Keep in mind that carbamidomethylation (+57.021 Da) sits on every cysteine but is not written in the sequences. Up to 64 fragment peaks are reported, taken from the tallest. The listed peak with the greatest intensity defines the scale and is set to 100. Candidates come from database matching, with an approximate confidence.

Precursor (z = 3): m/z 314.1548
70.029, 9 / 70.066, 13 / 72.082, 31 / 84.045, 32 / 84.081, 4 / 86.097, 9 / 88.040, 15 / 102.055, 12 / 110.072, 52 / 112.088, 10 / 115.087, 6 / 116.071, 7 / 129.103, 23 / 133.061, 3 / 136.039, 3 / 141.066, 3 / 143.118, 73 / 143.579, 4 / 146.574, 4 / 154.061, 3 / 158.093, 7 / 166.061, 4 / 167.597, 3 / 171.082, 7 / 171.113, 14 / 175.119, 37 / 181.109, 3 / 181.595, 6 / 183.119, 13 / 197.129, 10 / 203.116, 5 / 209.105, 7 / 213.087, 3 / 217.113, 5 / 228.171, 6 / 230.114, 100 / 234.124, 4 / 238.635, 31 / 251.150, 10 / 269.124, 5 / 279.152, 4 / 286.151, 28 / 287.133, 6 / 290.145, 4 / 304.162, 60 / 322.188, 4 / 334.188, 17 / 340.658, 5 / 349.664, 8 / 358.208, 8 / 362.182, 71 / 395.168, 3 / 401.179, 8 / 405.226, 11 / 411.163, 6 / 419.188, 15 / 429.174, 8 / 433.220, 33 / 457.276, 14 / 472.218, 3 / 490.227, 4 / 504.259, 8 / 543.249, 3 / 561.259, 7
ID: ELHAADER, probability 99%
PTMs: none; Backbone bonds with an ion: 6 of 7; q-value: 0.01; Protein match: Paramyosin (unc-15, P10567); Position in protein: 675-682; Precursor neutral mass: 939.443 Da; Order not fixed by the main ion series: E1-L2
Peak assignments: y1 +R = 175.12, y2 +E = 304.16, y3 +D = 419.19, y4 +A = 490.23, y5 +A = 561.26, y6++ +H = 349.66, y1-NH3 = 158.09, y2-H2O = 286.15, y2-NH3 = 287.13, y2-H2O++ = 143.58, y3-H2O = 401.18, y4-H2O = 472.22, y5-H2O = 543.25, y6-H2O++ = 340.66, b3-H2O = 362.18, b3-H2O++ = 181.60, b4-H2O = 433.22, b4-H2O++ = 217.11, b5-H2O = 504.26, a1 = 102.06, int. HA-CO = 181.11, int. HA = 209.11, int. LH = 251.15, int. LHA = 322.19, int. HAAD = 395.17, immonium E-H2O = 84.05, immonium L/I = 86.10, immonium D = 88.04, immonium H = 110.07, immonium R-NH3 = 112.09

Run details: Species listed for the study: Caenorhabditis elegans and Homo sapiens. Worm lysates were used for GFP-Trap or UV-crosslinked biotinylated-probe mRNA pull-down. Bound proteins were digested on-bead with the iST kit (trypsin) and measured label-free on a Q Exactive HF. Protease for the digest: trypsin. Fragmentation: HCD; instrument: Q Exactive HF.